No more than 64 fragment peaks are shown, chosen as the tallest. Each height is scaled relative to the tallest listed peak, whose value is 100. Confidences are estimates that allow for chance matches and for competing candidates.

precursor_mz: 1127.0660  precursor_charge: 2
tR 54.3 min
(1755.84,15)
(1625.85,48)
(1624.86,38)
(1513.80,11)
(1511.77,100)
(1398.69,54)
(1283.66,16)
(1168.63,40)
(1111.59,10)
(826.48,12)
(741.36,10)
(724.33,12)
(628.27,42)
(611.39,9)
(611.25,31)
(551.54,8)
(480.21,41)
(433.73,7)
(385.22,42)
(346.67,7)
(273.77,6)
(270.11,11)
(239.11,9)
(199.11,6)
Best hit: DGPLNMILDDGGDLTNLIHTK picked at isotope +1
Confidence in the match: 0.90
Formula: C96H158N26O34S | Theoretical neutral mass: 2251.1154 Da | Cleavages seen: 9 of 20 | Source protein: Adenosylhomocysteinase (AHCY, P23526) | Organism: Homo sapiens | Residues whose order the peaks leave open: D1-P3, L4-M6, G11-L14, T15-N16, H19-K21
Peak assignments: {"int. HT": 239.11, "b3": 270.11, "y3": 385.22, "b5-NH3": 480.21, "b6-NH3": 611.25, "y5": 611.39, "b6": 628.27, "b7-NH3": 724.33, "b7": 741.36, "y7": 826.48, "y11": 1168.63, "y12": 1283.66, "y13": 1398.69, "y14": 1511.77, "y15": 1624.86, "y15 M+1": 1625.85}

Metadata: Sampled organism(s): Homo sapiens. Recorded for this sample: run type: fraction series; strain: MHCC97H; material: cells; health: hepatocellular carcinoma; method: Q Exactive, data-dependent LC-MS/MS; fraction: fraction 10. Fragmented by HCD.